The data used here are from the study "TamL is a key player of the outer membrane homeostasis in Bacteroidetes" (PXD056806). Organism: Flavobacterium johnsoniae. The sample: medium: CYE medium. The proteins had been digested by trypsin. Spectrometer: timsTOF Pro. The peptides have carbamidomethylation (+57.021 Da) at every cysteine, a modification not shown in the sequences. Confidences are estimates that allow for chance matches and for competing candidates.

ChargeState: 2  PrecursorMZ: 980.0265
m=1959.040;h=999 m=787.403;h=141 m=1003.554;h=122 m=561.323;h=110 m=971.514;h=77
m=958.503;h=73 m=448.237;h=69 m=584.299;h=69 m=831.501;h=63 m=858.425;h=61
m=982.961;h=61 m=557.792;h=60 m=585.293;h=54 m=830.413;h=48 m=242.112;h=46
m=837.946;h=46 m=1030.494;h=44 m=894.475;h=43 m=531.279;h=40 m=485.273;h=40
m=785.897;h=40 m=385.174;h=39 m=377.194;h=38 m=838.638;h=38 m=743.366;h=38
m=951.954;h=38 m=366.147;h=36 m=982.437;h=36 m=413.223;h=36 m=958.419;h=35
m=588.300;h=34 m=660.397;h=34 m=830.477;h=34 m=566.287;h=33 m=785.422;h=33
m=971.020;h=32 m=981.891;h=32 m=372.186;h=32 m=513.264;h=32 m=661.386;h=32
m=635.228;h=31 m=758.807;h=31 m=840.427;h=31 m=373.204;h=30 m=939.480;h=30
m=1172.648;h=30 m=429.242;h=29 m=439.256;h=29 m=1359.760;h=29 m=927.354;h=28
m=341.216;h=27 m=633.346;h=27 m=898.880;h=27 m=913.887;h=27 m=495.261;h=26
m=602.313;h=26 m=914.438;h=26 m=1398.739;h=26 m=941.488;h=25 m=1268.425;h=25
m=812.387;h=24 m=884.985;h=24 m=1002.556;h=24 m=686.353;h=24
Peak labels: y4 448.237 | b6-H2O 513.264 | b6 531.279 | y5 561.323 | b7-H2O 584.299 | b7 602.313 | y6 660.397 | b9 787.403 | b10-H2O 840.427 | b10 858.425 | y19-H2O²⁺ 884.985 | b11-H2O 939.480 | prec-H2O²⁺ 971.020 | prec-NH3²⁺ 971.514 | y10 1002.556 | y12 1172.648 | b16 1398.739 | prec 1959.040
Peptide: TAGTSLAGQAVGDGLVIDVSK (fairly confident)
Mods: none
Monoisotopic mass: 1958.0320 Da
Mass error: +3.3 ppm
Intensity explained: 51%
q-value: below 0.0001
Source protein: FAD-binding oxidoreductase (SAMN05444388_106133, A0A1M5Q1C7)
Position in protein: 69-89
Measured neutral mass: 1958.038 Da